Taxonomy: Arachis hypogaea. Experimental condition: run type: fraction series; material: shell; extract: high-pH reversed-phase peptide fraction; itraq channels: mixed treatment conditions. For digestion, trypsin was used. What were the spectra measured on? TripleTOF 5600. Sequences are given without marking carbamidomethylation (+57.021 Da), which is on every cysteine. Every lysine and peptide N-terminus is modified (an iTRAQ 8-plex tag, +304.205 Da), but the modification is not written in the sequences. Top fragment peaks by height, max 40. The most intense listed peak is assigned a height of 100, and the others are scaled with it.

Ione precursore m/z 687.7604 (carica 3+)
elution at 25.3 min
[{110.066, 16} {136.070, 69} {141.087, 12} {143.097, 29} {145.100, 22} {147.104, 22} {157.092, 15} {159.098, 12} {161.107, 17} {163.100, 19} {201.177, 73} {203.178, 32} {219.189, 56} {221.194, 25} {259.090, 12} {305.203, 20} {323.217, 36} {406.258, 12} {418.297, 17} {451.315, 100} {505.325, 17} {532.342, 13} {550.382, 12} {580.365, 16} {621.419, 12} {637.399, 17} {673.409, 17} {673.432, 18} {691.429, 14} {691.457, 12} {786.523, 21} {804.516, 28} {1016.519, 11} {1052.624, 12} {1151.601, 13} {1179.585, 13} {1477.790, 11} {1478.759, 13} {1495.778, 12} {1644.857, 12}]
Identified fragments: y_1 (451.32); y_2 (550.38); y_3 (621.42); b_1 (406.26); b_2 (505.33); b_4 (691.43); b_5 (804.52); b_4-H2O (673.41)
Candidates:
1. TVVSIPNGPSALAVK (99%)
Modifications: only the fixed ones; Calculated mass: 2060.2455 Da; Precursor mass error: +6.7 ppm; Backbone bonds with an ion: 7 of 14; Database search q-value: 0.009; Precursor neutral mass: 2060.259 Da